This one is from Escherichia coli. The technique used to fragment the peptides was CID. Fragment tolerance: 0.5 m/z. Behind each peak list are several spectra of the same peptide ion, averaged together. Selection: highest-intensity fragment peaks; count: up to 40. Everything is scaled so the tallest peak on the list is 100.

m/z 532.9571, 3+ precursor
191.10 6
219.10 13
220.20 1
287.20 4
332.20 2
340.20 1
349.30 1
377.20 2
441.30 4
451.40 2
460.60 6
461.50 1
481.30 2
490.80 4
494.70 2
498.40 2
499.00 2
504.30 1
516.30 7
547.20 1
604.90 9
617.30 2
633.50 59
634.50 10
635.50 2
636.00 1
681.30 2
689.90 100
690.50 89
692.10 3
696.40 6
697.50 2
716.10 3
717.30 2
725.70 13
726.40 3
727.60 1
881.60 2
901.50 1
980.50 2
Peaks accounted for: 696.40 y(6), 881.60 y(8), 441.30 y(8)++, 604.90 y(11)++, 633.50 y(12)++, 689.90 y(13)++, 219.10 b(2), 332.20 b(3), 617.30 b(6), 901.50 b(9), 191.10 a(2), 725.70 y(14)++ or b(14)++, 697.50 y(6) M+1
First choice: FAIGDIVGQPMLAHK - very high, 99%
Calculated monoisotopic mass: 1595.8494 Da; Matched intensity: 58%; Bonds covered: 6 of 14; Source protein: Dihydrolipoyl dehydrogenase (lpdA, P0A9P0); Organism: Escherichia coli; Residues whose order the peaks leave open: F1-A2, D5-I6, G8-Q9, P10-K15